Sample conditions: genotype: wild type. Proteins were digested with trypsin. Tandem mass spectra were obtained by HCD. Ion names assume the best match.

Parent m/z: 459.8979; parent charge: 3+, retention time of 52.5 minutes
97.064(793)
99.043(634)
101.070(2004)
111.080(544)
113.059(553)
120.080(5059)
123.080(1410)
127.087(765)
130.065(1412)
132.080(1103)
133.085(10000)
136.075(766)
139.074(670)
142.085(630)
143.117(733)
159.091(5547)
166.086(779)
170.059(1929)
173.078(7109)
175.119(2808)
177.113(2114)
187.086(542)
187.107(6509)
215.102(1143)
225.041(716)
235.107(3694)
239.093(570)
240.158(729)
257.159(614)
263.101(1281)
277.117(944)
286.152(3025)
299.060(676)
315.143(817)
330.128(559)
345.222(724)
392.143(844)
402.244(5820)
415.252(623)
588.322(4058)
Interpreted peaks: 175.12 = y1 | 345.22 = y3 | 402.24 = y4 | 588.32 = y5 | 215.10 = b2 | 330.13 = b3 | 257.16 = y2-NH3 | 286.15 = y5-NH3^2 | 187.11 = a2 | 235.11 = internal DF-CO | 263.10 = internal DF | 277.12 = internal FE | 315.14 = internal WGA | 392.14 = internal DFE | 120.08 = imm. F | 159.09 = imm. W
Proposed sequence: DVDFEAIWGAVR (prob. 0.99)
Elemental formula: C63H92N16O19 | Theoretical neutral mass: 1376.6725 Da | Mass error: -0.4 ppm | Cleavages seen: 6 of 11 | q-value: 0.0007 | Precursor neutral mass: 1376.672 Da | Order not shown by the fragments: D1-V2, F4-I7, A10-V11